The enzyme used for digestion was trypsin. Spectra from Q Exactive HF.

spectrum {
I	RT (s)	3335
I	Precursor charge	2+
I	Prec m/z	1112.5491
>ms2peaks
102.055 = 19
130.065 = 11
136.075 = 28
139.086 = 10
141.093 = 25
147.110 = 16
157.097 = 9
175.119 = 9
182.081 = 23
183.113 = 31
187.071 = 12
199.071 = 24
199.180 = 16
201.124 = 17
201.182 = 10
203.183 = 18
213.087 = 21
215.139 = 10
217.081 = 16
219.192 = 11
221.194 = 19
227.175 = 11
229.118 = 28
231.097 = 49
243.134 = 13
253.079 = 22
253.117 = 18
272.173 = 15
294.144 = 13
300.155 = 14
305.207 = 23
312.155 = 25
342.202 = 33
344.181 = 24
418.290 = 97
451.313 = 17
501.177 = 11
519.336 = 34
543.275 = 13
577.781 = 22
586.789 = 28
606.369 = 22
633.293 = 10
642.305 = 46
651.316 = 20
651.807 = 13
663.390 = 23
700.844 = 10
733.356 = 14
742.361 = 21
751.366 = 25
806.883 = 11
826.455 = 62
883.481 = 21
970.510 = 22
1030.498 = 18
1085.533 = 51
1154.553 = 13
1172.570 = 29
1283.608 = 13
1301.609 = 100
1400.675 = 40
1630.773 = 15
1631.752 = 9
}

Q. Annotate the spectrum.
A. y1 +Y (182.081) | y2 +A (253.117) | b1 +(itraq8)-L (418.290) | b2 +T (519.336) | b3 +S (606.369) | b4 +G (663.390) | b5 +Y (826.455) | b6 +G (883.481) | b7 +S (970.510) | b8 +D (1085.533) | b9 +S (1172.570) | b10 +E (1301.609) | b11 +V (1400.675) | b13 +TE (1630.773) | b9-H2O (1154.553) | b10-H2O (1283.608) | int. VT-H2O (183.113) | int. DA (187.071) | int. SE-H2O (199.071) | int. LL-CO (199.180) | int. VT (201.124) | int. TE-H2O (213.087) | int. EL-CO (215.139) | int. SE (217.081) | int. LL (227.175) | int. EV (229.118) | int. TE (231.097) | int. EL (243.134) | int. LDA (300.155) | int. LLD (342.202) | int. TEL (344.181) | imm E (102.055) | imm Y (136.075)

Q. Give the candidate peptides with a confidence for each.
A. (itraq8)-LTSGYGSDSEVTELLDAY, confident